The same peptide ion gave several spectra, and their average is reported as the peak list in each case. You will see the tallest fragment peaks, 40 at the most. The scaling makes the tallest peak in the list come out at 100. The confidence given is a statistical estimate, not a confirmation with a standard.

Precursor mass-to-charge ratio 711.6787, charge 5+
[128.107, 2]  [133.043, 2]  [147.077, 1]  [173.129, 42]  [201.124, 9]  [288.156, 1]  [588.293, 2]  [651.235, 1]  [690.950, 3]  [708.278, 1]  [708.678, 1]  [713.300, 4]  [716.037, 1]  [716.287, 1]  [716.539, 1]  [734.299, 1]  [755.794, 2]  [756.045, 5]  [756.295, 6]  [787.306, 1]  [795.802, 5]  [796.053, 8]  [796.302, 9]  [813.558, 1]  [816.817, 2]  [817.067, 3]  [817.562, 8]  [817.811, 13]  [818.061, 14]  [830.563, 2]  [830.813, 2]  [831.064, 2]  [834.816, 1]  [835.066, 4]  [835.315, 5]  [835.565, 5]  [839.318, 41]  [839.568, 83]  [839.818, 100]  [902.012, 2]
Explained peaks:
588.293 y5
690.950 y16³⁺
787.306 y18³⁺ +C[Carbamidomethyl]E
902.012 y21³⁺ +PSC[Carbamidomethyl]
201.124 b2 +SI
288.156 b3 +S
173.129 a2
708.278 prec-NH3⁵⁺
133.043 immonium C(cam)
Candidates, best first:
1. SISSC[Carbamidomethyl]C[Carbamidomethyl]RPSC[Carbamidomethyl]C[Carbamidomethyl]ESSC[Carbamidomethyl]C[Carbamidomethyl]RPC[Carbamidomethyl]C[Carbamidomethyl]C[Carbamidomethyl]VRPVC[Carbamidomethyl]GR	0.60

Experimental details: Species: Homo sapiens. Note that fragmentation was by HCD.